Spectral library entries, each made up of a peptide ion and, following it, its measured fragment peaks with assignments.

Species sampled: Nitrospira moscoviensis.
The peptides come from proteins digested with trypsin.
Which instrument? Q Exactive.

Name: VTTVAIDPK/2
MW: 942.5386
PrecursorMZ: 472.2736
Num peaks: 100
70.065 42 P immonium
72.077 4
72.081 62 V immonium
72.276 11
74.060 10 T immonium
75.265 2
84.045 6
84.081 26 K-NH3 immonium
86.096 63 L/I immonium
101.071 5
101.107 6 K immonium
102.055 5
104.052 5
110.071 3
112.087 3
115.086 2
116.070 3
117.600 3
120.080 8
126.055 2
127.086 32
127.094 3
128.106 15
128.206 2
129.102 25 y1-H2O+
130.086 8 y1-NH3+
136.075 3
141.102 3
143.117 2 internal VA-CO
147.112 21 y1+
155.081 5
155.117 5
157.132 11 internal AI-CO
158.091 2
159.112 2
169.096 3
169.133 10
171.112 4 internal VA
173.091 4
173.127 26 a2+
175.089 29
175.104 3
175.118 6
178.052 2
183.112 10 b2-H2O+
183.148 12
185.091 4
185.127 11 internal AI
197.127 4
199.106 2
201.086 7
201.122 15 b2+
203.084 14
204.133 5
209.091 2
211.143 22
221.128 9
226.154 16 y2-H2O+
227.138 3 y2-NH3+
242.147 3
244.164 100 y2+
253.092 5
254.148 3
261.144 5
262.935 3
266.148 7
272.160 5 y5++
283.175 5
284.160 8 b3-H2O+
300.153 4 internal AID
301.151 2
301.185 43
325.147 4
336.800 8
337.184 3
338.802 3
341.181 2 y3-H2O+
358.195 16
363.789 5
375.143 4
381.798 8
384.802 6
399.223 2 internal VAID
408.786 2
426.796 8
428.976 3
438.775 6
456.970 2
542.325 7
543.312 8 y5+
565.293 4
567.289 3
642.371 5 y6+
661.250 5
671.368 4
696.325 4
739.979 2
742.396 6
743.415 6 y7+
844.467 3 y8+
Certainty: 0.99

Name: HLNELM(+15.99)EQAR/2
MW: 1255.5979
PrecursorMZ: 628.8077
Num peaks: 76
87.869 2
92.904 2
101.071 3 Q immonium
105.067 4
110.072 100 H immonium
115.087 2
116.071 2
117.581 2
123.081 24
129.103 23
138.067 12
147.113 2
155.107 2
169.086 3
175.120 16 y1+
178.134 10
183.102 8
184.170 20
185.165 11
206.130 4
210.034 4
213.160 4
216.098 12
217.138 3
223.156 72 a2+
226.156 2
230.023 2
234.125 2
244.166 14
246.157 3 y2+
250.167 4
251.151 54 b2+
254.022 2
258.491 2
301.000 2
308.071 4
328.212 16
340.161 2
347.183 12 b3-H2O+
348.170 2 b3-NH3+
357.178 4 internal LNE
374.216 5 y3+
382.189 2 y6++
385.271 6
390.107 2
397.095 2
403.143 2
408.124 2
412.255 3
494.234 4 b4+
528.782 5
529.304 4
579.325 3 a5+
586.292 6 y5-CH4SO+
596.805 7 precursor-CH4SO++
607.315 2 b5+
650.284 2 y5+
699.374 7 y6-CH4SO+
716.363 3
728.365 2
763.371 3 y6+
796.428 2
828.411 7
845.400 8
856.429 2
892.418 3 y7+
896.510 2
921.892 2
925.427 5
942.466 41 y8-CH4SO+
944.460 3
1006.459 12 y8+
1007.448 6
1055.549 15 y9-CH4SO+
1056.537 6
1119.535 4 y9+
Certainty: 0.99